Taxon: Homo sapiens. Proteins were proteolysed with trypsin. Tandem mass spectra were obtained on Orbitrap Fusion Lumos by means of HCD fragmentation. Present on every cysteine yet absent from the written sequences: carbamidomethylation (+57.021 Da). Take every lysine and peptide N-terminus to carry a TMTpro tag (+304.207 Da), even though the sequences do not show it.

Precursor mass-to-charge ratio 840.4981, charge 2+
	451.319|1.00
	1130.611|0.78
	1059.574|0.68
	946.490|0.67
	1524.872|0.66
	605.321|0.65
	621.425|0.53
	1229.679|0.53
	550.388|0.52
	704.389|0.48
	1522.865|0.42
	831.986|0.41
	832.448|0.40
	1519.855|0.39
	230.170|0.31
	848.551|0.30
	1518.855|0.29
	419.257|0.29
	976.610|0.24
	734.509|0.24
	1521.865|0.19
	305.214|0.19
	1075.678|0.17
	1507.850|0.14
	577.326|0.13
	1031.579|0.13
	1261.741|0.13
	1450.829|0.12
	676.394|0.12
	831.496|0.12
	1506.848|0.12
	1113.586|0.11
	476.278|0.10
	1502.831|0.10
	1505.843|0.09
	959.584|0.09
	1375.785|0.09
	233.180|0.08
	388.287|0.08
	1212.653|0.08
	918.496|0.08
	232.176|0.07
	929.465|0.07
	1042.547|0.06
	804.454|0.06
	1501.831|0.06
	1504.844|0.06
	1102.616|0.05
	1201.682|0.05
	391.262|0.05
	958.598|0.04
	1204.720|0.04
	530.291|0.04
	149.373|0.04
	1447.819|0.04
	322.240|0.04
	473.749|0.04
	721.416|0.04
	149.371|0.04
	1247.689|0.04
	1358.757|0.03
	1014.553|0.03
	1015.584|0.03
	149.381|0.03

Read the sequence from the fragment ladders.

With a charge of 2+, the precursor at m/z 840.4981 amounts to 1678.982 Da as a neutral molecule.

y ladder, starting at 19.018 for water plus a proton, read from the C-terminus:
y1 451.319: +432.301 = K(+304.21)
y2 550.388: +99.069 = V
y3 621.425: +71.037 = A
y4 734.509: +113.084 = L/I
y5 848.551: +114.042 = N
y6 976.610: +128.059 = Q
y7 1075.678: +99.068 = V
y8 1204.720: +129.042 = E
y9 1261.741: +57.021 = G
What remains between the final y ion and the whole peptide (MH+)? 418.25 = N with the terminal +304.21

b series, read from the N-terminus, starting from a proton (1.007):
b1 419.257: +418.250 = N with the terminal +304.21
b2 476.278: +57.021 = G
b3 605.321: +129.043 = E
b4 704.389: +99.068 = V
b5 832.448: +128.059 = Q
b6 946.490: +114.042 = N
b7 1059.574: +113.084 = L/I
b8 1130.611: +71.037 = A
b9 1229.679: +99.068 = V
From the last b ion to the whole peptide (MH+, less water): 432.30 = K(+304.21)

The matched sequence, NGEVQNLAVK, has a theoretical mass of 1678.986 Da. The ladders do not distinguish L from I.

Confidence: almost certain, 99%
Ions assigned: 451.319 = y1, 550.388 = y2, 621.425 = y3, 734.509 = y4, 848.551 = y5, 976.610 = y6, 1075.678 = y7, 1204.720 = y8, 1261.741 = y9, 419.257 = b1, 476.278 = b2, 605.321 = b3, 704.389 = b4, 832.448 = b5, 946.490 = b6, 1059.574 = b7, 1130.611 = b8, 1229.679 = b9, 959.584 = y6-NH3, 929.465 = b6-NH3, 1042.547 = b7-NH3, 1113.586 = b8-NH3, 1212.653 = b9-NH3, 391.262 = a1, 577.326 = a3, 676.394 = a4, 804.454 = a5, 918.496 = a6, 1031.579 = a7, 1102.616 = a8, 1201.682 = a9, 831.496 = precursor-H2O 2+, 831.986 = precursor-NH3 2+, 305.214 = whole tag